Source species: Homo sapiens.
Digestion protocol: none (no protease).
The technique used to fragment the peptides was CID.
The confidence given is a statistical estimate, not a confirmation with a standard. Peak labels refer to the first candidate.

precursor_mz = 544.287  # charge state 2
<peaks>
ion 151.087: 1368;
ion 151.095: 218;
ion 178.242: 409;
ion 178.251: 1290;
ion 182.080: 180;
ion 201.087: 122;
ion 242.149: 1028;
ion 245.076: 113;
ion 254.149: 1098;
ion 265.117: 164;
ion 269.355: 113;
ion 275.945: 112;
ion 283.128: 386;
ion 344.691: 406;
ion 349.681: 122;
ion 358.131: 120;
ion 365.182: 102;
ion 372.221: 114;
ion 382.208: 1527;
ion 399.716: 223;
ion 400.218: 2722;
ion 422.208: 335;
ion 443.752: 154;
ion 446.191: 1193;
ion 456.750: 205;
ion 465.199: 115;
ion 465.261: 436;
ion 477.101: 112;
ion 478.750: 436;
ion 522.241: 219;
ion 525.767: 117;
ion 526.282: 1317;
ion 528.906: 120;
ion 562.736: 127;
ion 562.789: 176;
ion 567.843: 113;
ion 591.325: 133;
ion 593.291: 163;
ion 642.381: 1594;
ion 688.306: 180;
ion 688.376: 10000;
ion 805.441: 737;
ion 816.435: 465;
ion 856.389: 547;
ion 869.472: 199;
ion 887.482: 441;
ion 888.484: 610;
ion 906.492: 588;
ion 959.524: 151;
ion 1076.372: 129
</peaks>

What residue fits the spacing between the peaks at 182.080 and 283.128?
The match is threonine (T): gap 101.048, residue mass 101.048.

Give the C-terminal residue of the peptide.
That is tyrosine (Y).

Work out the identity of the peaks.
y1+ = 182.080, b2+ = 201.087, y2-H2O+ = 265.117, y2+ = 283.128, y3+ = 446.191, b6+ = 642.381, b7+ = 805.441, y7-H2O+ = 869.472, y7+ = 887.482, b8-H2O+ = 888.484, b8+ = 906.492

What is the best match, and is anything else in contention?
AESKLIYTY, 0.99

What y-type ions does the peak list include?
y1, y2, y3 and y7.